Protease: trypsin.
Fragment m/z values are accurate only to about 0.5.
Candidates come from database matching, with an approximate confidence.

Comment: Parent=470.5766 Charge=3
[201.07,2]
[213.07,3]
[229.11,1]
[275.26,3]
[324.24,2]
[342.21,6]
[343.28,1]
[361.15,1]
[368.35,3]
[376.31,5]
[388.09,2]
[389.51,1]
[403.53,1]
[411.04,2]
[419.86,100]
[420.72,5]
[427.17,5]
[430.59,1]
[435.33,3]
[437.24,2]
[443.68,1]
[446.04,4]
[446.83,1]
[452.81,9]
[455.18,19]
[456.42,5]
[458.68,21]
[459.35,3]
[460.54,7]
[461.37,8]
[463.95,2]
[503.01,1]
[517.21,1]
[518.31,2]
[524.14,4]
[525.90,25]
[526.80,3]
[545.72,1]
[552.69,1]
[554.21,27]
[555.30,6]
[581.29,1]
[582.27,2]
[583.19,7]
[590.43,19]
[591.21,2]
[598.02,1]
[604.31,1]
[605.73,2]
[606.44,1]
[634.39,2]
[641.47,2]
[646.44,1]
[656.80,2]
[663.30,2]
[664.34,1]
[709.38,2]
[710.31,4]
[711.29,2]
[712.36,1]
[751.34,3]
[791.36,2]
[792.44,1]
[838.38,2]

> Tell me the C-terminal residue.
Lysine (K).

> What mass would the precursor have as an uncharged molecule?
That works out to 1408.708 Da: (m/z − 1.00728) × 3.

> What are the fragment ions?
| m/z | ion |
|---|---|
| 419.86 | y7++ |
| 554.21 | b5-H2O |
| 525.90 | y9++ |
| 455.18 | b4-H2O |
| 590.43 | y10++ |
| 555.30 | b5-H2O iso1 |
| 342.21 | b3-H2O |
| 376.31 | y6++ |
| 213.07 | b2-H2O |
| 275.26 | y2 |
| 751.34 | y6 |

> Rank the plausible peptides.
ETELVSFVDDKK - 0.99

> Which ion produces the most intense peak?
The peak at m/z 419.86 is assigned to y7++, which represents the last 7 residues (SFVDDKK), charge 2+.